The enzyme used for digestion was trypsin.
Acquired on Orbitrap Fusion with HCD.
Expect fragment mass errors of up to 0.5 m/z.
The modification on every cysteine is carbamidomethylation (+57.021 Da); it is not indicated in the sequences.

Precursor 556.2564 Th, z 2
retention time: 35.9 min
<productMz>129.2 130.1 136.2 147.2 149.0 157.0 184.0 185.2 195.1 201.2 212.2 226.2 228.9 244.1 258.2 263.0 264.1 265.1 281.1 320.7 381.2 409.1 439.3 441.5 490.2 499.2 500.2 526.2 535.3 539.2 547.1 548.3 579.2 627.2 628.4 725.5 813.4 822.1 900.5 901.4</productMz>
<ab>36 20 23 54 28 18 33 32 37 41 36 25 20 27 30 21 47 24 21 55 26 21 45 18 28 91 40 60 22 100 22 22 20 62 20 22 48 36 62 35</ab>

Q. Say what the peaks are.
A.
129.2	y1-18
136.2	immonium Y
147.2	y1
184.0	a2
195.1	b2-17
212.2	b2
281.1	b3-18
439.3	y3
499.2	y8^2+
526.2	y4
547.1	precursor-18^2+
627.2	y5
628.4	y5 M+1
813.4	y6
900.5	y7
901.4	y7 M+1

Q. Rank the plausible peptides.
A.
#1 NPSWTSYEK: 0.99

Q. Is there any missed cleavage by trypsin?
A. There are none.